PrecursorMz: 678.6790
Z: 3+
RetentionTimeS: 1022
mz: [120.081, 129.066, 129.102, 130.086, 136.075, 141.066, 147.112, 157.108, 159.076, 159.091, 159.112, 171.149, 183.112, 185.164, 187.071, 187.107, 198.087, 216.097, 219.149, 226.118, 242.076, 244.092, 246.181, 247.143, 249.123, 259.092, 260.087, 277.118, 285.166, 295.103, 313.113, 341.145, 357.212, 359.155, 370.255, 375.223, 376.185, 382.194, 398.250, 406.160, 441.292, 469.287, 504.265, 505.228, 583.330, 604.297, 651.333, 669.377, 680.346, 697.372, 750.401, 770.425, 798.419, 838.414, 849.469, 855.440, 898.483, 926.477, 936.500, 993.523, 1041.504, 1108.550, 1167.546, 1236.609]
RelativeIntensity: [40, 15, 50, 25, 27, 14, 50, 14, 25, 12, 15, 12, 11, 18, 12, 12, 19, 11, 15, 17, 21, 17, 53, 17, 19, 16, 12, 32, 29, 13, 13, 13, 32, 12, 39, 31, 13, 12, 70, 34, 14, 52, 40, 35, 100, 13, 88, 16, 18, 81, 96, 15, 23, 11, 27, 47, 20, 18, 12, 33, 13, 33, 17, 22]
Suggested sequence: RQIANNTGADGSVVFEEVK (prob. 0.99)
Modified residues: none
Formula: C86H140N26O31
Theoretical neutral mass: 2033.0178 Da
Cleavages seen: 17 of 18
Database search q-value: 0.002
Termini: one end was not made by the enzyme
Peaks accounted for: 147.112 is y1, 246.181 is y2, 375.223 is y3, 504.265 is y4, 651.333 is y5, 750.401 is y6, 849.469 is y7, 936.500 is y8, 993.523 is y9, 1108.550 is y10, 1236.609 is y12, 285.166 is b2, 398.250 is b3, 469.287 is b4, 583.330 is b5, 697.372 is b6, 798.419 is b7, 855.440 is b8, 926.477 is b9, 1041.504 is b10, 129.102 is y1-H2O, 130.086 is y1-NH3, 357.212 is y3-H2O, 680.346 is b6-NH3, 838.414 is b8-NH3, 1167.546 is b12-H2O, 370.255 is a3, 441.292 is a4, 669.377 is a6, 770.425 is a7, 898.483 is a9, 129.066 is internal GA, 141.066 is internal TG-H2O, 159.076 is internal TG, 159.112 is internal SV-CO, 187.071 is internal AD, 187.107 is internal SV, 198.087 is internal NT-H2O, 216.097 is internal NT, 219.149 is internal VF-CO, 242.076 is internal DGS-H2O, 244.092 is internal GAD, 247.143 is internal VF, 249.123 is internal FE-CO, 259.092 is internal EE, 260.087 is internal DGS, 277.118 is internal FE, 359.155 is internal DGSV, 376.185 is internal VFE, 406.160 is internal FEE, 505.228 is internal VFEE, 120.081 is immonium F

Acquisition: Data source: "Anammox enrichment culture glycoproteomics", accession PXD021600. The study's record names Candidatus Kuenenia stuttgartensis and Candidatus Brocadia sapporoensis. Sample details: material: enrichment culture biomass. Peptides were generated by digestion with trypsin. The mass spectrometer used was Q Exactive, with HCD as the fragmentation method.